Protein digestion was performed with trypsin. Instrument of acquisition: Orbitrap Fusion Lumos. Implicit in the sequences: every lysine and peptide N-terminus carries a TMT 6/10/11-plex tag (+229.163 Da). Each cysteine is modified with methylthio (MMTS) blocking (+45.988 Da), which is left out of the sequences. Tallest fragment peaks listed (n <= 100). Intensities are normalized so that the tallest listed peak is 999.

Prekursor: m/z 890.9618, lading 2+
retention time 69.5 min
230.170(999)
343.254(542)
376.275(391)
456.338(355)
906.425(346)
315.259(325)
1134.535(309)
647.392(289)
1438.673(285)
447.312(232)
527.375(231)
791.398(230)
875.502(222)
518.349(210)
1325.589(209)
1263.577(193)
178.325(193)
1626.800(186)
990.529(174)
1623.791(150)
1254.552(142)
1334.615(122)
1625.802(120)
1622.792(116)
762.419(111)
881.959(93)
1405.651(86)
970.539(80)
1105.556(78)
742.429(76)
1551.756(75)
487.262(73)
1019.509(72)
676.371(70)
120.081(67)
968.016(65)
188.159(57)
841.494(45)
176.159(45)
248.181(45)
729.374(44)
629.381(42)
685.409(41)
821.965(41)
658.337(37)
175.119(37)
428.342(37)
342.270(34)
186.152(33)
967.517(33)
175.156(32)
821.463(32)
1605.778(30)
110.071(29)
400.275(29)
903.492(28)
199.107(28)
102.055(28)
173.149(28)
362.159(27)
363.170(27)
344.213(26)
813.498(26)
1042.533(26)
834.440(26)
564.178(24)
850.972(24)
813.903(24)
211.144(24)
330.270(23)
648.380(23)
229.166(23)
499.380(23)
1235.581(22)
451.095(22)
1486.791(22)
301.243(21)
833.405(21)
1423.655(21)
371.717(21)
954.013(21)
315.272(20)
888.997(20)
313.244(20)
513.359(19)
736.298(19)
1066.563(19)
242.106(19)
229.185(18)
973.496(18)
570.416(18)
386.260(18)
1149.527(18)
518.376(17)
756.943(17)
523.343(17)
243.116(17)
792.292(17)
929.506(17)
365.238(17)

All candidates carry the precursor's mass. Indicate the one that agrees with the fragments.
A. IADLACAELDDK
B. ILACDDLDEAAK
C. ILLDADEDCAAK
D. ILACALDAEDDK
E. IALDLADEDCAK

Pick B, ILACDDLDEAAK.

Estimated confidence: 99%
Peak labels:
376.275 → y1
447.312 → y2
518.349 → y3
647.392 → y4
762.419 → y5
875.502 → y6
990.529 → y7
1105.556 → y8
1254.552 → y9
1325.589 → y10
1438.673 → y11
343.254 → b1
456.338 → b2
527.375 → b3
676.371 → b4
791.398 → b5
906.425 → b6
1019.509 → b7
1134.535 → b8
1263.577 → b9
1334.615 → b10
1405.651 → b11
629.381 → y4-H2O
973.496 → y7-NH3
315.259 → a1
428.342 → a2
499.380 → a3
648.380 → a4
1235.581 → a9
881.959 → precursor-H2O(2+)
451.095 → int(ACDD)
102.055 → imm E
230.170 → whole tag